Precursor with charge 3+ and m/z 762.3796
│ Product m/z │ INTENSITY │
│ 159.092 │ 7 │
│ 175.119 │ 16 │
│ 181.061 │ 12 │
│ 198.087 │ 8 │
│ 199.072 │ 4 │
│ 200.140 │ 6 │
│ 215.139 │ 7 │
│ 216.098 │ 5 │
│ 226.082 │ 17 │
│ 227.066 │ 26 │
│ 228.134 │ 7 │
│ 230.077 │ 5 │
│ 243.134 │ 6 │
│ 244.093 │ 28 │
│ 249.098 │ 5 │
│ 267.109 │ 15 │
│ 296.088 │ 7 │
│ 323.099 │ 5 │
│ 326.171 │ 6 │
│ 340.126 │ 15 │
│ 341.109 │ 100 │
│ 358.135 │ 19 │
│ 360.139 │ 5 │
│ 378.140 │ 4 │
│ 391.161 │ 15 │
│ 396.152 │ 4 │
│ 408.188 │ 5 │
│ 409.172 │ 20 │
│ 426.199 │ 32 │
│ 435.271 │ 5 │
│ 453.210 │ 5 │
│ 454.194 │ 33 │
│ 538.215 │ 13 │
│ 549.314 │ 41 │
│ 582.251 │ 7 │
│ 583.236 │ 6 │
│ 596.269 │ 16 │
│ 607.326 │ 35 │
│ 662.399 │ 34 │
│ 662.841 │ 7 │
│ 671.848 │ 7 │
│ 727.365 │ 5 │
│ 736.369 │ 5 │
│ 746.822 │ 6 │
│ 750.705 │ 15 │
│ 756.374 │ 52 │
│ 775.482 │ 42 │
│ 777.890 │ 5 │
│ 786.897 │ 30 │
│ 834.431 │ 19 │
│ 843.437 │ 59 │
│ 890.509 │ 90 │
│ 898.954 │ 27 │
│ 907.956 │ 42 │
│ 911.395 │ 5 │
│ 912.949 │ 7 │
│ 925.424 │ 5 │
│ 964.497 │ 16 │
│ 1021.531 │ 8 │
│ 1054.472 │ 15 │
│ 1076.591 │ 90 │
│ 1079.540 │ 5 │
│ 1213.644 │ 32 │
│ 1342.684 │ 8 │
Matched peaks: 175.119 -> y1 +R | 435.271 -> y3 +FL | 549.314 -> y4 +N | 662.399 -> y5 +I | 775.482 -> y6 +I | 890.509 -> y7 +D | 1076.591 -> y8 +W | 1213.644 -> y9 +H | 607.326 -> y9^2 | 1342.684 -> y10 +E | 671.848 -> y10^2 | 736.369 -> y11^2 +E | 786.897 -> y12^2 +T | 843.437 -> y13^2 +L | 907.956 -> y14^2 +E | 964.497 -> y15^2 +L | 244.093 -> b2 +QD | 358.135 -> b3 +N | 662.841 -> y10-H2O^2 | 727.365 -> y11-H2O^2 | 777.890 -> y12-H2O^2 | 834.431 -> y13-H2O^2 | 898.954 -> y14-H2O^2 | 226.082 -> b2-H2O | 227.066 -> b2-NH3 | 340.126 -> b3-H2O | 341.109 -> b3-NH3 | 453.210 -> b4-H2O | 454.194 -> b4-NH3 | 582.251 -> b5-H2O | 583.236 -> b5-NH3 | 925.424 -> b8-H2O | 1054.472 -> b9-H2O | 596.269 -> b10-H2O^2 | 746.822 -> b12-H2O^2 | 216.098 -> a2 | 756.374 -> p-H2O^3 | 200.140 -> internal NL-CO | 215.139 -> internal LT | 228.134 -> internal NL | 230.077 -> internal DN | 243.134 -> internal LE | 249.098 -> internal EH-H2O | 267.109 -> internal EH | 360.139 -> internal TEE | 378.140 -> internal EEH-H2O | 396.152 -> internal EEH | 159.092 -> W immonium
Likeliest peptide: QDNLELTEEHWDIINFLR (prob. 0.99)
PTMs: none | Elemental formula: C102H153N27O33 | Precursor mass error: +2.0 ppm | Cleavages seen: 15 of 17 | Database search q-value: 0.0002 | From protein: Sulfurtransferase (THSYN_22520, A0A2K8UCX9) | Protein's organism: Candidatus Thiodictyon

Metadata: The origin of the sample is Candidatus Thiodictyon syntrophicum str. Cad16. Experimental condition: strain: Cad16T; genome: GCA_002813775.1; material: cells from in situ dialysis bag culture; medium: autotrophic Pfennig's medium II; setting: Lake Cadagno chemocline, in situ. The protease here was trypsin. Fragmentation: HCD; instrument: Q Exactive.